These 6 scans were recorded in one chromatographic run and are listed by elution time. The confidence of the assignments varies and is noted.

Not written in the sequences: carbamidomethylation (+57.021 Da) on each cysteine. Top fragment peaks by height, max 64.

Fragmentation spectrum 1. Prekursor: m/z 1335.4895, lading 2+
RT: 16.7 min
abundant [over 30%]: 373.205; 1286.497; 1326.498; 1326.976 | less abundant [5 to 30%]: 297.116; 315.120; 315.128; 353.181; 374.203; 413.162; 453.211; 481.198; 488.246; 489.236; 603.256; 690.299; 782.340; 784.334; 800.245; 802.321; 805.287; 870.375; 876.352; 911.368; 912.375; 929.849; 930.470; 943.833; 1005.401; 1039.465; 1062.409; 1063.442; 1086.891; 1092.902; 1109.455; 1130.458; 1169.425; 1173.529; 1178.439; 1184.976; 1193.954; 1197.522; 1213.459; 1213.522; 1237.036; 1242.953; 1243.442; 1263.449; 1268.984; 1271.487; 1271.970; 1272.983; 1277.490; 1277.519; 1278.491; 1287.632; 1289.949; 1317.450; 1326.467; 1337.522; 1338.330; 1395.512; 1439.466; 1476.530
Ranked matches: unidentified
Observed mass: 2668.964 Da

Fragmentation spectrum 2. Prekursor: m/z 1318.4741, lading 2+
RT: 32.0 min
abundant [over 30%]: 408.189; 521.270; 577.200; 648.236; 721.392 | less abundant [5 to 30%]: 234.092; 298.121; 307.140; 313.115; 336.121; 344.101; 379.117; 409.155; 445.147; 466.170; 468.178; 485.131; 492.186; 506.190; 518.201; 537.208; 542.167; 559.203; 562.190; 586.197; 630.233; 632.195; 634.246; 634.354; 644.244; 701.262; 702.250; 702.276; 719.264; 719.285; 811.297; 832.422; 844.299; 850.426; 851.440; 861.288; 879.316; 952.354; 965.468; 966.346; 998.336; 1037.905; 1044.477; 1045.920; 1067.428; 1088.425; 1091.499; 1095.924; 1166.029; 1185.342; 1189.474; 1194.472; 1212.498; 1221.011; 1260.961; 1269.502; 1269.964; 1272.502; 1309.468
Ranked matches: unknown
Observed mass: 2634.934 Da

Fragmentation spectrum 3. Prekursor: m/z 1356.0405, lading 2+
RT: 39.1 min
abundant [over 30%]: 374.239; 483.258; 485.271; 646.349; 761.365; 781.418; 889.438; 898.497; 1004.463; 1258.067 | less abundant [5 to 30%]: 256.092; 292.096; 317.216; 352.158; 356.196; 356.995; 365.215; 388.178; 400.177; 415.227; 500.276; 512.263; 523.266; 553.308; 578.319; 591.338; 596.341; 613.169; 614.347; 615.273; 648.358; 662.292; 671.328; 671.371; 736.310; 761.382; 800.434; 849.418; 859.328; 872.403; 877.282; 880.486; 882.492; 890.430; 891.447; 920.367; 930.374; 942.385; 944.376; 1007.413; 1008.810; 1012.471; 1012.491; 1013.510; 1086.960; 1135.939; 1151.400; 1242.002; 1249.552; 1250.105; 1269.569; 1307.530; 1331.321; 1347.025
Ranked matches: not identified
Observed mass: 2710.066 Da

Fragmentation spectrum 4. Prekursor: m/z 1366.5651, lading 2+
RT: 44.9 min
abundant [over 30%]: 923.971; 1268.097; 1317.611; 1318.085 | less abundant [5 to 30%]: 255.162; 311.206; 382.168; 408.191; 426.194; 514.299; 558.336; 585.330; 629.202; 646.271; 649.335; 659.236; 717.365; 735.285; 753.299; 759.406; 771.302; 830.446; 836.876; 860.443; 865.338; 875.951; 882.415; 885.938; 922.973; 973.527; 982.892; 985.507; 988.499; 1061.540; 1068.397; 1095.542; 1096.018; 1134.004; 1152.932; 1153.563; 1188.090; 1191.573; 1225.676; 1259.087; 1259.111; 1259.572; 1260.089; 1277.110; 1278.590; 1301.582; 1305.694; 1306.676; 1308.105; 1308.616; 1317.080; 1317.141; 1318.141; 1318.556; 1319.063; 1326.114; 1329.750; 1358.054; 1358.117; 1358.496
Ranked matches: unidentified
Observed mass: 2731.116 Da

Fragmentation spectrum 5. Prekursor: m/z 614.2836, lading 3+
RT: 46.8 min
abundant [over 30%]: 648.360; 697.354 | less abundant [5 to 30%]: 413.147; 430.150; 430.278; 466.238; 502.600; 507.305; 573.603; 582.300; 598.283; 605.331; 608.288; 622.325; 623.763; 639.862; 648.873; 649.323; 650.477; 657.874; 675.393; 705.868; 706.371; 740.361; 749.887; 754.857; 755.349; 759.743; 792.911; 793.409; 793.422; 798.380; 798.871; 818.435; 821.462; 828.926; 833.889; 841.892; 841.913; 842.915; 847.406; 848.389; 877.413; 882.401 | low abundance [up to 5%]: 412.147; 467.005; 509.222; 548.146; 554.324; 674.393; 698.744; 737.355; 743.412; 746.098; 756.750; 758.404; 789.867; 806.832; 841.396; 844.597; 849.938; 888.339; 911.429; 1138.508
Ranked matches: unidentified
Observed mass: 1839.829 Da

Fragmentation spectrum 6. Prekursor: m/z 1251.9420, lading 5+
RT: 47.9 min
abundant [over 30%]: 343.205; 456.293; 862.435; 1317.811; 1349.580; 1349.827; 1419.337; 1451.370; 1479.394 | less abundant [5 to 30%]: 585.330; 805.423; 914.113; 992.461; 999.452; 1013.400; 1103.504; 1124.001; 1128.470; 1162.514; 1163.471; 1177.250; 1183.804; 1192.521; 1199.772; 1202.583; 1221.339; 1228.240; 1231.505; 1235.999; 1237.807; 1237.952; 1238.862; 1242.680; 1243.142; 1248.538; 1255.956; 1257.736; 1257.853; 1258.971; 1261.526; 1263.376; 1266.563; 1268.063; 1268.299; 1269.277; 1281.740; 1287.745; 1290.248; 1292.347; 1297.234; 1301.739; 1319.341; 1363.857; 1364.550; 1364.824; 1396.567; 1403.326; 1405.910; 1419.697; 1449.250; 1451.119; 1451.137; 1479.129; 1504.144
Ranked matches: unassigned
Observed mass: 6254.674 Da

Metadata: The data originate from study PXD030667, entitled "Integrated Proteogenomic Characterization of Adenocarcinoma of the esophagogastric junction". The sample originates from Homo sapiens. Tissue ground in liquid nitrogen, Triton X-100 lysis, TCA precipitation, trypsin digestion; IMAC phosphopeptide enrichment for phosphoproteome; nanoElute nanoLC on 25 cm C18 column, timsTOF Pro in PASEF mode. Proteins were digested with trypsin.